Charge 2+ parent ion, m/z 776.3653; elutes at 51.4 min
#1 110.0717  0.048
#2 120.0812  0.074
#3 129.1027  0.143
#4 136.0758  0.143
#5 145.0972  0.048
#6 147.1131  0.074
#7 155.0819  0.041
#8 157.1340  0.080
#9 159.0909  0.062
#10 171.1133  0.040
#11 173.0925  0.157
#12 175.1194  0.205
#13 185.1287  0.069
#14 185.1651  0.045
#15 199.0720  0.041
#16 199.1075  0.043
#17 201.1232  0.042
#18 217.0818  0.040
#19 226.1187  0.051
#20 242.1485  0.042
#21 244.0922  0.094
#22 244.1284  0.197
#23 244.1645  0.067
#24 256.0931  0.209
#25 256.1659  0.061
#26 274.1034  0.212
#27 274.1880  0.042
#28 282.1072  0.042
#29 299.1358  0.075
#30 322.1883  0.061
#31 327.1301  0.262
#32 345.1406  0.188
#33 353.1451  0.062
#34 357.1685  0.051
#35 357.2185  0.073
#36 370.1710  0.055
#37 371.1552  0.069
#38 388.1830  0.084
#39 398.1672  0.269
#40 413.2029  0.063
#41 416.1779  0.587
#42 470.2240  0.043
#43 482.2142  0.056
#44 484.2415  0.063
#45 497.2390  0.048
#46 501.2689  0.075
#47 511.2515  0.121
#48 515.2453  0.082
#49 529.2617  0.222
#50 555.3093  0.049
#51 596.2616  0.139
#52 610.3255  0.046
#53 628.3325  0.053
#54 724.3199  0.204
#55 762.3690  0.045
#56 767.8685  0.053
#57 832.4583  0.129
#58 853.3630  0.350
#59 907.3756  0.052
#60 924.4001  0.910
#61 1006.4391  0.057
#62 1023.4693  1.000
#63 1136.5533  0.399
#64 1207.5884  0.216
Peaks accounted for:
- immonium F, 120.0812
- int(TA-CO), 145.0972
- int(TA-H2O), 155.0819
- int(AI-CO), 157.1340
- int(VA), 171.1133
- int(TA), 173.0925
- y1, 175.1194
- int(AI), 185.1287
- int(DT-H2O), 199.0720
- int(DT), 217.0818
- int(TAA-H2O), 226.1187
- int(TAA), 244.1284
- b3-H2O, 256.0931
- int(AAI), 256.1659
- b3, 274.1034
- y2, 322.1883
- b4-H2O, 327.1301
- b4, 345.1406
- a5, 388.1830
- b5-H2O, 398.1672
- b5, 416.1779
- y3, 482.2142
- a6, 501.2689
- b6-H2O, 511.2515
- b6, 529.2617
- y4, 596.2616
- b7-H2O, 610.3255
- b7, 628.3325
- y5, 724.3199
- y6, 853.3630
- y7-NH3, 907.3756
- y7, 924.4001
- y8-NH3, 1006.4391
- y8, 1023.4693
- y9, 1136.5533
- y10, 1207.5884
Leading candidate: GDTAAIVAEQNC(cam)FR
Certainty: high, 99%
Runners-up: none found
Formula: C64H102N20O23S
Theoretical neutral mass: 1550.7147 Da
Precursor error: +0.8 ppm
Bonds covered: 11 of 13
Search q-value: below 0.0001
Taxon: Ectocarpus siliculosus

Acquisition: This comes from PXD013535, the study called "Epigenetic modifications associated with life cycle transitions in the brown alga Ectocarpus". The biological material was derived from Ectocarpus siliculosus. Recorded for this sample: strain: Ec32; material: histones from isolated nuclei; extract: acid-extracted histones, SDS-PAGE gel band, protease digest. Enzyme: trypsin. Precursors were fragmented using HCD; instrument: Q Exactive HF-X.